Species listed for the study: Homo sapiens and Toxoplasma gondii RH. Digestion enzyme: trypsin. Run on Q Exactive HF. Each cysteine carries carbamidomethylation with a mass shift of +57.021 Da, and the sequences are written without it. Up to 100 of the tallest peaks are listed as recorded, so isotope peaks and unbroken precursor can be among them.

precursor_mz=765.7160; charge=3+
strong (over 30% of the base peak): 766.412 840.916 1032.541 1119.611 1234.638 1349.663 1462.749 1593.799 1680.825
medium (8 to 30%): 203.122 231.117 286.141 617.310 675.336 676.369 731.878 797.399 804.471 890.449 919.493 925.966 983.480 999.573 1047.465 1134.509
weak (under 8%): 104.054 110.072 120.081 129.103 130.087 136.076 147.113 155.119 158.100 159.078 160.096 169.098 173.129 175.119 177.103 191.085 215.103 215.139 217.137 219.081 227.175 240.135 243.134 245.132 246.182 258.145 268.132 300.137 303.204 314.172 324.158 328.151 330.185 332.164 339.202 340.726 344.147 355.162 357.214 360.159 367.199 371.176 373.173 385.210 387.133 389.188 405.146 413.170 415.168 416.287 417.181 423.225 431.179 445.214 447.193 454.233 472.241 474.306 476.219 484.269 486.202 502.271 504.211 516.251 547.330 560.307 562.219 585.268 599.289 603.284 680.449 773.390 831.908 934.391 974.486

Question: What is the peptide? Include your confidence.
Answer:
1) MVVDAVSMLDDSLDKEMIGVK, 0.99

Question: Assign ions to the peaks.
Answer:
| m/z | ion |
|---|---|
| 147.113 | y1 |
| 246.182 | y2 |
| 303.204 | y3 |
| 416.287 | y4 |
| 547.330 | y5 |
| 676.369 | y6 |
| 804.471 | y7 |
| 919.493 | y8 |
| 1119.611 | y10 |
| 560.307 | y10(2+) |
| 1234.638 | y11 |
| 1349.663 | y12 |
| 675.336 | y12(2+) |
| 1462.749 | y13 |
| 731.878 | y13(2+) |
| 1593.799 | y14 |
| 797.399 | y14(2+) |
| 1680.825 | y15 |
| 840.916 | y15(2+) |
| 890.449 | y16(2+) |
| 925.966 | y17(2+) |
| 983.480 | y18(2+) |
| 231.117 | b2 |
| 330.185 | b3 |
| 445.214 | b4 |
| 516.251 | b5 |
| 129.103 | y1-H2O |
| 130.087 | y1-NH3 |
| 831.908 | y15-H2O(2+) |
| 203.122 | a2 |
| 191.085 | internal SM-CO |
| 215.103 | internal VD |
| 217.137 | internal ML-CO |
| 219.081 | internal SM |
| 240.135 | internal KE-H2O |
| 245.132 | internal ML |
| 258.145 | internal KE |
| 286.141 | internal VDA |
| 314.172 | internal VVD |
| 332.164 | internal SML |
| 344.147 | internal LDD |
| 355.162 | internal DKE-H2O |
| 357.214 | internal LDK |
| 360.159 | internal MLD |
| 371.176 | internal KEM-H2O |
| 373.173 | internal DKE |
| 385.210 | internal VVDA |
| 389.188 | internal KEM |
| 431.179 | internal LDDS |
| 447.193 | internal SMLD |
| 502.271 | internal KEMI |
| 504.211 | internal DKEM |
| 104.054 | immonium M |

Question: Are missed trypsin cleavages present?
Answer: Cleavage did not occur after K15; the total is 1.

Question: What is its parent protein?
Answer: T-complex protein 1 subunit eta (BN1205_054440, A0A125YFZ4, Toxoplasma gondii), residues 180 to 200.

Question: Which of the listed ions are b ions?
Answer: b2, b3, b4 and b5.